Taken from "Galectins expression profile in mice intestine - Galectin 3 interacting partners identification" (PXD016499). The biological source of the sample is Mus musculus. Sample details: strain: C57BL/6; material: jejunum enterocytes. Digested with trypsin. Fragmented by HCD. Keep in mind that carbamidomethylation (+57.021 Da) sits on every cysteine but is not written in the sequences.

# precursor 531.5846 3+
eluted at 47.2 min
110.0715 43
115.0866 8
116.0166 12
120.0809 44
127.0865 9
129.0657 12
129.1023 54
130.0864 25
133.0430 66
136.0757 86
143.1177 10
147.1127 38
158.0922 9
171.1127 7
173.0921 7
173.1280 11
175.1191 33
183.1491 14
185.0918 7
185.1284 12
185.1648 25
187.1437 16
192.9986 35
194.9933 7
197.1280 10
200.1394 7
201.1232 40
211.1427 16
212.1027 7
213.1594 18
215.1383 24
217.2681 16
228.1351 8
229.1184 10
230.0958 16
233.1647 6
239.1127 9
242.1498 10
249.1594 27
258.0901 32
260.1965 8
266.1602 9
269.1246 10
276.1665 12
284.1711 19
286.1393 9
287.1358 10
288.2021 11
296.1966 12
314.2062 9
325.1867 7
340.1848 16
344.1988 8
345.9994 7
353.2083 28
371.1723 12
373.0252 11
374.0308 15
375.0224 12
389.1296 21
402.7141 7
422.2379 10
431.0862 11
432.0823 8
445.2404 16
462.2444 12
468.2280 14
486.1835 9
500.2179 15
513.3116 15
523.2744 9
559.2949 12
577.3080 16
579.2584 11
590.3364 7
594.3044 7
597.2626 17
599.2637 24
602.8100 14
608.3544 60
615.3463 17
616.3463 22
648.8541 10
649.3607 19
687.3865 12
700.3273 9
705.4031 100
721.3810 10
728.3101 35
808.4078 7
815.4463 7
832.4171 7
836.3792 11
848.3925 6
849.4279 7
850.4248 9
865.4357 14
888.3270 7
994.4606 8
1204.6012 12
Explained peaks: 110.07 -> immonium H, 129.10 -> y1-H2O, 130.09 -> y1-NH3, 133.04 -> immonium C(cam), 147.11 -> y1, 266.16 -> y2-H2O, 284.17 -> y2, 325.19 -> int. PNI, 340.18 -> int. PLE, 353.21 -> y6++, 371.17 -> int. CPL, 389.13 -> b3, 422.24 -> int. PPNI, 462.24 -> int. PNIH, 468.23 -> int. PCPL, 486.18 -> b4, 500.22 -> int. CPLE, 559.29 -> int. PPNIH, 594.30 -> y10-NH3++, 599.26 -> b5, 602.81 -> y10++, 608.35 -> y5, 705.40 -> y6, 728.31 -> b6, 865.44 -> y7, 888.33 -> b7, 994.46 -> y8, 1204.60 -> y10
Peptide matches:
  MPCPLECPPNIHK (0.99)
Mods: only the fixed ones; Calculated mass: 1591.7309 Da; Source protein: Protein-tyrosine kinase 6 (Ptk6, Q64434); Position in protein: 406-418; Species: Mus musculus; Precursor neutral mass: 1591.732 Da; Order not shown by the fragments: M1-C3, P9-I11